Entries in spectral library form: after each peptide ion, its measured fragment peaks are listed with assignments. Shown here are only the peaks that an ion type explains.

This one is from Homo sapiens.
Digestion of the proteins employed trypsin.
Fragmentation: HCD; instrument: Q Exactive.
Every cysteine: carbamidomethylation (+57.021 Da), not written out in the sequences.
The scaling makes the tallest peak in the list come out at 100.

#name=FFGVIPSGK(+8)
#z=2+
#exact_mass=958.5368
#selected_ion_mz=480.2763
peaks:
• 120.081 → 100 (immonium F)
• 129.102 → 6 (internal GV-CO)
• 137.116 → 5 (y(1)-H2O)
• 155.127 → 2 (y(1))
• 157.097 → 2 (internal GV)
• 185.165 → 2 (internal VI-CO)
• 205.097 → 3 (internal FG)
• 212.148 → 5 (y(2))
• 213.158 → 2 (internal VI)
• 224.102 → 3 (internal PSG-H2O)
• 242.113 → 2 (internal PSG)
• 267.148 → 16 (a(2))
• 299.177 → 5 (y(3))
• 304.164 → 2 (internal FGV)
• 378.221 → 2 (y(4)-H2O)
• 396.232 → 37 (y(4))
• 451.228 → 2 (b(4))
• 509.317 → 3 (y(5))
• 665.404 → 9 (y(7))
• 812.473 → 2 (y(8))
END
Probability: 99%

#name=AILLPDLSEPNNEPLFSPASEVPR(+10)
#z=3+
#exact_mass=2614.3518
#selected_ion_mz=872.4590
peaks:
• 102.055 → 9 (immonium E)
• 120.081 → 40 (immonium F)
• 141.102 → 5 (internal PA-CO)
• 157.133 → 33 (a(2))
• 169.097 → 5 (internal PA)
• 183.149 → 31 (internal LP-CO)
• 185.094 → 4 (internal SP)
• 185.128 → 82 (b(2))
• 199.180 → 9 (internal IL-CO)
• 211.144 → 26 (internal LP)
• 212.103 → 10 (internal PN)
• 213.087 → 19 (internal PD)
• 227.175 → 7 (internal IL)
• 235.106 → 5 (internal FS)
• 244.092 → 6 (internal NE)
• 282.180 → 23 (y(2))
• 298.212 → 100 (b(3))
• 326.143 → 6 (internal PNN)
• 358.213 → 6 (internal PLF)
• 381.248 → 13 (y(3))
• 383.210 → 12 (y(7)²⁺)
• 411.297 → 13 (b(4))
• 413.203 → 5 (internal PDLS)
• 445.241 → 4 (internal PLFS)
• 455.187 → 24 (internal EPNN)
• 510.290 → 6 (y(4))
• 542.244 → 12 (internal PDLSE)
• 597.323 → 12 (y(5))
• 605.322 → 7 (y(11)²⁺)
• 623.382 → 4 (b(6))
• 668.361 → 8 (y(6))
• 765.411 → 62 (y(7))
• 852.444 → 50 (y(8))
• 999.511 → 40 (y(9))
• 1112.589 → 9 (y(10))
• 1209.647 → 70 (y(11))
END
Probability: 99%

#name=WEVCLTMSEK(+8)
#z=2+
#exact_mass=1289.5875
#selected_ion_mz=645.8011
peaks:
• 102.055 → 16 (immonium E)
• 133.043 → 18 (immonium C(cam))
• 137.116 → 21 (y(1)-H2O)
• 155.127 → 20 (y(1))
• 159.092 → 100 (immonium W)
• 266.159 → 7 (y(2)-H2O)
• 284.169 → 7 (y(2))
• 288.134 → 35 (a(2))
• 316.129 → 49 (b(2))
• 357.159 → 13 (internal CLT-H2O)
• 371.202 → 29 (y(3))
• 375.169 → 14 (internal CLT)
• 502.241 → 27 (y(4))
• 585.279 → 10 (y(5)-H2O)
• 603.289 → 30 (y(5))
• 716.374 → 17 (y(6))
• 876.402 → 32 (y(7))
• 975.471 → 35 (y(8))
• 1086.506 → 9 (y(9)-H2O)
• 1104.507 → 14 (y(9))
END
Probability: 99%